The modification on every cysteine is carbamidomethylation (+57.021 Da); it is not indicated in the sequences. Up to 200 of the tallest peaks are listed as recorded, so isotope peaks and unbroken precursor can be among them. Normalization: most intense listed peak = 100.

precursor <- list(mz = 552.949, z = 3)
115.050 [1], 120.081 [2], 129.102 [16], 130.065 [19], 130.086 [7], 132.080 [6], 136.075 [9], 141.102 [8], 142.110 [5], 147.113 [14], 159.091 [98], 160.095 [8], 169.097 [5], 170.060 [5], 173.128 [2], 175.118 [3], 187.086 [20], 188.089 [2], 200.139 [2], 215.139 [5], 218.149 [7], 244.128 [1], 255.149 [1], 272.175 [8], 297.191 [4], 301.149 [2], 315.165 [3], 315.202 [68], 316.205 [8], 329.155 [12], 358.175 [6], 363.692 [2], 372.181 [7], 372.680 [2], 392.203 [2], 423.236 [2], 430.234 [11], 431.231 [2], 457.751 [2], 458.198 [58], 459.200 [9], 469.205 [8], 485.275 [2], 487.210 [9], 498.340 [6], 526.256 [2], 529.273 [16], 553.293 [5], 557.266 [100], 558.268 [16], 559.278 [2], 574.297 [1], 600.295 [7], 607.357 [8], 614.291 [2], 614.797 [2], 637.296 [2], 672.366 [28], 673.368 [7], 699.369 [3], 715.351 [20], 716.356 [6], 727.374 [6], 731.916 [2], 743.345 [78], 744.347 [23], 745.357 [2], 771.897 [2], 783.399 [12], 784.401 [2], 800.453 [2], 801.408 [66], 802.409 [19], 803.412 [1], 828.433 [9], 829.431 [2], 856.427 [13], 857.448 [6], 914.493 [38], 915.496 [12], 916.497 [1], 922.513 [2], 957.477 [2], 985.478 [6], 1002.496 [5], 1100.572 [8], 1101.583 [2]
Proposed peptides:
* RGDEVWIEK(gg)DPAK 0.99
Molecular formula: C72H113N21O24 | Calculated mass: 1655.8267 Da | Explained intensity: 82% | Bond coverage: 9 of 12 | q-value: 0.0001 | Observed mass: 1655.825 Da | Residues whose order the peaks leave open: R1-D3, K9-D10
Assigned peaks: 129.102: y1-H2O | 130.086: y1-NH3 | 141.102: int. PA-CO | 147.113: y1 | 159.091: W immonium | 160.095: W immonium M+1 | 169.097: int. PA | 200.139: y2-H2O | 218.149: y2 | 297.191: y3-H2O | 315.202: y3 | 316.205: y3 M+1 | 329.155: b3 | 392.203: y6-H2O(2+) | 457.751: y7(2+) | 458.198: b4 | 459.200: b4 M+1 | 469.205: int. EK(gg)D-H2O | 487.210: int. EK(gg)D | 529.273: a5 | 557.266: b5 | 558.268: b5 M+1 | 600.295: int. IEK(gg)D | 672.366: y5 | 673.368: y5 M+1 | 715.351: a6 | 716.356: a6 M+1 | 743.345: b6 | 744.347: b6 M+1 | 745.357: b6 M+2 | 783.399: y6-H2O | 784.401: y6-H2O M+1 | 801.408: y6 | 802.409: y6 M+1 | 803.412: y6 M+2 | 828.433: a7 | 829.431: a7 M+1 | 856.427: b7 | 914.493: y7 | 915.496: y7 M+1 | 916.497: y7 M+2 | 957.477: a8 | 985.478: b8 | 1100.572: y8 | 1101.583: y8 M+1

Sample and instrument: Source organism: Mus musculus. Recorded for this sample: material: macrophages; treatment: vehicle (PBS); extract: K-ε-GG ubiquitin remnant peptide enrichment. The sample was digested using trypsin. Fragmentation by HCD; spectra measured on Q Exactive.